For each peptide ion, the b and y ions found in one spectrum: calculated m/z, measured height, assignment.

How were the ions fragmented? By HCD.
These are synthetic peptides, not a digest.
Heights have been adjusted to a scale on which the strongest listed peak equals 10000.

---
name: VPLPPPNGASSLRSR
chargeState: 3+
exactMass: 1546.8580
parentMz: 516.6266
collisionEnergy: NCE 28
data:
  724.902: 773  # y14 2+
  676.376: 2394  # y13 2+
  619.834: 10000  # y12 2+
  571.307: 2610  # y11 2+
  522.781: 659  # y10 2+
  407.265: 171  # b4
  388.722: 152  # y7 2+
  310.213: 676  # b3
  262.151: 425  # y2
  197.128: 1925  # b2
  175.119: 421  # y1

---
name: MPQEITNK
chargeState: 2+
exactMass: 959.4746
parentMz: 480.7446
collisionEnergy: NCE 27
data:
  829.441: 3662  # y7
  732.389: 1481  # y6
  700.333: 112  # b6
  604.330: 922  # y5
  599.286: 201  # b5
  486.202: 237  # b4
  475.287: 429  # y4
  415.224: 10000  # y7 2+
  366.698: 244  # y6 2+
  362.203: 557  # y3
  357.159: 170  # b3
  261.156: 270  # y2
  229.101: 302  # b2
  147.113: 327  # y1

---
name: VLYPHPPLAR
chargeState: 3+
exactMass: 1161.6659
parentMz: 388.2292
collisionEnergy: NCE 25
data:
  787.457: 1278  # y7
  690.405: 1621  # y6
  553.346: 10000  # y5
  532.306: 3052  # y9 2+
  475.764: 3975  # y8 2+
  473.276: 457  # b4
  456.293: 1516  # y4
  394.232: 5879  # y7 2+
  345.706: 7148  # y6 2+
  277.176: 2539  # y5 2+
  213.160: 1763  # b2
  175.119: 3545  # y1

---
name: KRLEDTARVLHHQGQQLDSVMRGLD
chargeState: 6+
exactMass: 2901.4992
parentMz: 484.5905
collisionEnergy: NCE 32
data:
  892.419: 1041  # y8
  885.480: 289  # b15 2+
  821.450: 349  # b14 2+
  777.392: 2246  # y7
  728.910: 1406  # b12 2+
  709.379: 1208  # b18 3+
  690.360: 1204  # y6
  671.036: 354  # b17 3+
  642.357: 844  # b5
  633.342: 5571  # b16 3+
  591.851: 497  # b10 2+
  591.292: 10000  # y5
  590.655: 7617  # b15 3+
  574.278: 187  # y15 3+
  547.969: 2502  # b14 3+
  535.309: 173  # b9 2+
  528.962: 1718  # b13 3+
  486.276: 736  # b12 3+
  485.775: 149  # b8 2+
  460.251: 1846  # y4
  357.209: 249  # b9 3+
  345.684: 272  # y6 2+
  296.150: 175  # y5 2+
  247.129: 196  # y2
  134.045: 2142  # y1

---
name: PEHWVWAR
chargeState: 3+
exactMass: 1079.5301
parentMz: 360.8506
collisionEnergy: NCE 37
data:
  717.383: 1604  # y5
  531.304: 3257  # y4
  432.235: 7959  # y3
  364.162: 5703  # b3
  246.156: 4878  # y2
  175.119: 10000  # y1

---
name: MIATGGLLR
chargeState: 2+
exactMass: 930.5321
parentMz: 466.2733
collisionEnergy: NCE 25
data:
  800.499: 855  # y8
  757.428: 7  # b8
  687.415: 10000  # y7
  644.344: 13  # b7
  616.378: 2311  # y6
  531.260: 9  # b6
  515.330: 1394  # y5
  474.238: 10  # b5
  458.309: 235  # y4
  417.217: 167  # b4
  401.287: 49  # y3
  400.753: 86  # y8 2+
  344.211: 62  # y7 2+
  316.169: 715  # b3
  308.692: 71  # y6 2+
  288.203: 70  # y2
  245.132: 2893  # b2
  175.119: 147  # y1

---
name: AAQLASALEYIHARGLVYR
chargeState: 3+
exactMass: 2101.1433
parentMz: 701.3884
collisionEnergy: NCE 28
data:
  980.542: 950  # y17 2+
  916.513: 5146  # y16 2+
  859.970: 10000  # y15 2+
  824.452: 8140  # y14 2+
  780.936: 2727  # y13 2+
  745.417: 2502  # y12 2+
  688.875: 1512  # y11 2+
  624.354: 776  # y10 2+
  613.330: 207  # b7
  542.822: 202  # y9 2+
  542.293: 201  # b6
  486.280: 488  # y8 2+
  455.261: 774  # b5
  437.251: 197  # y3
  384.224: 1763  # b4
  271.140: 4387  # b3
  175.119: 658  # y1
  143.081: 1096  # b2
  136.074: 777  # immonium Y

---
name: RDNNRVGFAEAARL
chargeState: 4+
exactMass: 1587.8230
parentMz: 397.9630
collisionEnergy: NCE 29
data:
  812.412: 287  # b7
  630.357: 382  # y6
  580.284: 3870  # b10 2+
  559.320: 3547  # y5
  515.763: 7607  # b9 2+
  480.244: 10000  # b8 2+
  430.277: 8682  # y4
  406.710: 6440  # b7 2+
  378.199: 271  # b6 2+
  359.240: 4807  # y3
  328.665: 1120  # b5 2+
  288.203: 1104  # y2
  272.135: 406  # b2
  215.642: 562  # y4 2+
  132.102: 2065  # y1

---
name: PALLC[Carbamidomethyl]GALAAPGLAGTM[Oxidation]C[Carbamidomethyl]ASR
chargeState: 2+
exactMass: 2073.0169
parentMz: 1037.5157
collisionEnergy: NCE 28
data:
  1792.850: 148  # y18
  1679.766: 424  # y17
  1519.736: 831  # y16
  1462.714: 334  # y15
  1391.677: 1294  # y14
  1278.593: 3494  # y13
  1207.556: 4336  # y12
  1136.519: 10000  # y11
  982.444: 162  # y9
  938.513: 3940  # b10
  896.929: 143  # y18 2+
  869.360: 825  # y8
  867.476: 3220  # b9
  840.387: 108  # y17 2+
  798.323: 643  # y7
  796.439: 2886  # b8
  683.354: 2615  # b7
  612.317: 423  # b6
  555.296: 931  # b5
  395.265: 1098  # b4
  282.181: 2012  # b3
  262.151: 132  # y2
  175.119: 161  # y1
  169.097: 707  # b2

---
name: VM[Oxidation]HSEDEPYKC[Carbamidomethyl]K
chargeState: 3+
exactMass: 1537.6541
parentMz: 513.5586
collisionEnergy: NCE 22
data:
  844.314: 1293  # b7
  720.300: 984  # y11 2+
  715.272: 3113  # b6
  695.354: 1301  # y5
  646.782: 10000  # y10 2+
  600.245: 290  # b5
  598.302: 259  # y4
  578.253: 1688  # y9 2+
  471.187: 266  # b8 2+
  470.216: 767  # y7 2+
  422.661: 499  # b7 2+
  412.702: 3381  # y6 2+
  384.170: 333  # b3
  358.139: 288  # b6 2+
  348.181: 2668  # y5 2+
  247.111: 1821  # b2

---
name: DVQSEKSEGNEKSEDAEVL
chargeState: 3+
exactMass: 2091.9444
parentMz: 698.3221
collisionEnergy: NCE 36
data:
  1203.512: 1087  # b11
  989.466: 674  # y18 2+
  960.427: 1046  # b9
  931.898: 3679  # b17 2+
  903.405: 1451  # b8
  867.377: 1376  # b16 2+
  831.858: 3872  # b15 2+
  774.363: 3193  # b7
  774.345: 3193  # b14 2+
  709.823: 1305  # b13 2+
  687.331: 668  # b6
  559.236: 821  # b5
  430.193: 1365  # b4
  343.161: 4011  # b3
  231.170: 6011  # y2
  215.103: 4736  # b2
  132.102: 10000  # y1

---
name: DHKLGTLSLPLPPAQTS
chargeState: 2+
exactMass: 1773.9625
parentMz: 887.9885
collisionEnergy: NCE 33
data:
  1272.731: 95  # b12
  1175.678: 1580  # b11
  1062.594: 367  # b10
  965.541: 1061  # b9
  852.457: 489  # b8
  835.467: 139  # b16 2+
  810.436: 410  # y8
  784.943: 107  # b15 2+
  765.425: 530  # b7
  720.914: 109  # b14 2+
  685.396: 78  # b13 2+
  652.341: 230  # b6
  636.869: 238  # b12 2+
  600.299: 10000  # y6
  588.343: 140  # b11 2+
  551.294: 181  # b5
  531.801: 182  # b10 2+
  503.246: 1017  # y5
  494.272: 561  # b4
  483.274: 109  # b9 2+
  406.193: 41  # y4
  381.188: 394  # b3
  335.156: 231  # y3
  253.093: 941  # b2
  207.098: 237  # y2
  106.050: 139  # y1

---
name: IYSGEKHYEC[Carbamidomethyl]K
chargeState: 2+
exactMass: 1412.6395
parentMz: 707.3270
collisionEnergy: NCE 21
data:
  1267.541: 984  # b10
  1137.499: 5513  # y9
  1107.510: 5820  # b9
  1050.467: 1661  # y8
  978.468: 1082  # b8
  864.403: 2101  # y6
  736.308: 5020  # y5
  678.346: 2360  # b6
  650.785: 5654  # y10 2+
  634.274: 2404  # b10 2+
  599.249: 1796  # y4
  569.253: 10000  # y9 2+
  550.251: 1512  # b5
  307.143: 7046  # y2
  277.155: 2212  # b2